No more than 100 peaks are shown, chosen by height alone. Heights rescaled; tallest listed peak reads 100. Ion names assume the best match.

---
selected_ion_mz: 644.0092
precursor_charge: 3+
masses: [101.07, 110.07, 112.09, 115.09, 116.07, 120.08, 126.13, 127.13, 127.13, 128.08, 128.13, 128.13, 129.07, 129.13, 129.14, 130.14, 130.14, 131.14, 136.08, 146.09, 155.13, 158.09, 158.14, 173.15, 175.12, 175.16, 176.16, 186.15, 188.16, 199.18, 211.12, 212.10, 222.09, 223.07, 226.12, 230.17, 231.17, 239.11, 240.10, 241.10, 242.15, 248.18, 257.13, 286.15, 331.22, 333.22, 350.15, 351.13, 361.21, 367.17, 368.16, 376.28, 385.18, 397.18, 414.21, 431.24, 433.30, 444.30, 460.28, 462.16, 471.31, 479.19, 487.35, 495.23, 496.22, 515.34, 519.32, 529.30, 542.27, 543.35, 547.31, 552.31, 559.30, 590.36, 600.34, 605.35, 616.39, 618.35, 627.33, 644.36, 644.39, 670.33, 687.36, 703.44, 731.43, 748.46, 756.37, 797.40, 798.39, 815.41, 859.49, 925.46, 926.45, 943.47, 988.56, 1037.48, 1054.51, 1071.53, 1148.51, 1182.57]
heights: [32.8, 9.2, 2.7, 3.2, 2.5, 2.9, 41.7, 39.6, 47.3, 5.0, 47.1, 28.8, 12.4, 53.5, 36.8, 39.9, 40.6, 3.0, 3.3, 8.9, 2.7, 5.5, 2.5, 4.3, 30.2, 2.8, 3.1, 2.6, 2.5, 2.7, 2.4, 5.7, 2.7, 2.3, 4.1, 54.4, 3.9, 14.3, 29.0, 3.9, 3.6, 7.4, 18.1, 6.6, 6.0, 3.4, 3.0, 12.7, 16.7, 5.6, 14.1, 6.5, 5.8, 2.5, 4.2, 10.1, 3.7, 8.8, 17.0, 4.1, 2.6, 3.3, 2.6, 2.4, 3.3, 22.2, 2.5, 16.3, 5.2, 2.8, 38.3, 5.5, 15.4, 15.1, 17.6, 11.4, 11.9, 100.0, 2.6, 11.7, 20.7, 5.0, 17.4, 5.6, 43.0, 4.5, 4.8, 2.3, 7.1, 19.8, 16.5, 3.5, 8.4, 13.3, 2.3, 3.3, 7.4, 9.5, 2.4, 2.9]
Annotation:
- y1, 175.12
- y3, 431.24
- y4, 559.30
- y5, 687.36
- y6, 815.41
- y7, 943.47
- y8, 1071.53
- b1, 361.21
- b2, 460.28
- b3, 547.31
- b4, 618.35
- b5, 731.43
- b6, 859.49
- y1-NH3, 158.09
- y2-NH3, 286.15
- y3-NH3, 414.21
- y4-NH3, 542.27
- y5-NH3, 670.33
- y6-NH3, 798.39
- y7-NH3, 926.45
- y8-NH3, 1054.51
- y9-NH3, 1182.57
- b3-H2O, 529.30
- b4-H2O, 600.34
- a1, 333.22
- a3, 519.32
- a4, 590.36
- a5, 703.44
- LQ internal, 242.15
- QQ internal, 257.13
- QQQ internal, 385.18
- Q immonium, 101.07
- R-NH3 immonium, 112.09
- cleaved tag, 230.17
- tag reporter, 126.13
- tag reporter, 127.13
- tag reporter, 127.13
- tag reporter, 128.13
- tag reporter, 128.13
- tag reporter, 129.13
- tag reporter, 129.14
- tag reporter, 130.14
- tag reporter, 130.14
- tag reporter, 131.14
- cleaved tag M+1, 231.17
Top hit: [TMT6plex]-MVSALQQQQQQQQR, probability 99%
Modifications: a TMT 6/10/11-plex tag on the N-terminus
Chemical formula: C76[13C]4H137N26[15N]O26S
Mass error: +0.2 ppm
Intensity explained: 74%
Bond coverage: 12 of 13
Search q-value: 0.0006
Protein match: Trinucleotide repeat-containing gene 6B protein (TNRC6B, Q9UPQ9)
Residues: 1316-1329
Observed mass: 1929.006 Da

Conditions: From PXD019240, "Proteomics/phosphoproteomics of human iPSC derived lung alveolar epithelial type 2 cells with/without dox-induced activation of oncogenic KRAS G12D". Organism: Homo sapiens. Recorded for this sample: strain: iPSC line with NKX2-1 GFP and SFTPC tdTomato reporters; material: iPSC-derived alveolar epithelial type 2 cells; genotype: doxycycline-inducible KRAS G12D in AAVS1; extract: whole proteome; tmt mix: doxycycline vs vehicle. The peptides come from proteins digested with trypsin. Which instrument? Q Exactive HF-X. Processing: isotope clusters collapsed and converted to charge 1; other peaks left as measured.